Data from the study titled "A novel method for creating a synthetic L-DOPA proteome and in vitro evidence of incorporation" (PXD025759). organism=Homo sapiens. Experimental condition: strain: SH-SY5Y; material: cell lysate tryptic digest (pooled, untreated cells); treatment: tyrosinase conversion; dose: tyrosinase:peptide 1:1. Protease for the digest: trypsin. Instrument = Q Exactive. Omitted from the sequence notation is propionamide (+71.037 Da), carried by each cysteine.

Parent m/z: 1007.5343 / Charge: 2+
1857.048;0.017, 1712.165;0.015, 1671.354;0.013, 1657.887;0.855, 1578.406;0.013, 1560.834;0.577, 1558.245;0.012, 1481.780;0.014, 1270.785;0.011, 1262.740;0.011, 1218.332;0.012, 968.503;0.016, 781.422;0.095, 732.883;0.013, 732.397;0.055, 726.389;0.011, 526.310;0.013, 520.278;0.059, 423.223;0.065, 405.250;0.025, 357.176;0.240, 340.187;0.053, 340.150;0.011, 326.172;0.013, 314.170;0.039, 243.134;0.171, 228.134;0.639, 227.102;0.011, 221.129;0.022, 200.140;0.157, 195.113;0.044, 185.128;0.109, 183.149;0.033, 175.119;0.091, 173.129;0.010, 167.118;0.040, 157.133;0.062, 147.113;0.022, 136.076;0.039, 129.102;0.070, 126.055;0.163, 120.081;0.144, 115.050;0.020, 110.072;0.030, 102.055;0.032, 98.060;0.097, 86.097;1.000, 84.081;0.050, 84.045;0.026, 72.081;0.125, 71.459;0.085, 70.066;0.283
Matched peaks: [(175.119, "y1 +R"), (526.310, "y4 +HTL"), (726.389, "y6 +AE"), (732.397, "y13^2+"), (1560.834, "y14 +P"), (1657.887, "y15 +P"), (115.050, "b1 +(+43.01)-A"), (228.134, "b2 +I"), (357.176, "b3 +E"), (200.140, "a2"), (167.118, "internal PP-28"), (195.113, "internal PP"), (227.102, "internal EP"), (243.134, "internal IE"), (314.170, "internal IEA"), (326.172, "internal PLD"), (340.187, "internal IEP"), (405.250, "internal PPPL"), (423.223, "internal PPLD"), (520.278, "internal PPPLD"), (70.066, "imm P"), (72.081, "imm V"), (84.045, "imm E-18"), (86.097, "imm L/I"), (102.055, "imm E"), (110.072, "imm H")]
Sequences that fit:
1. (+43.01)-AIEPPPLDAVIEAEHTLR (prob. 85%)
2. other (prob. 15%)
Formula: C89H144N24O29
Matched intensity: 80%
Bond coverage: 8 of 17
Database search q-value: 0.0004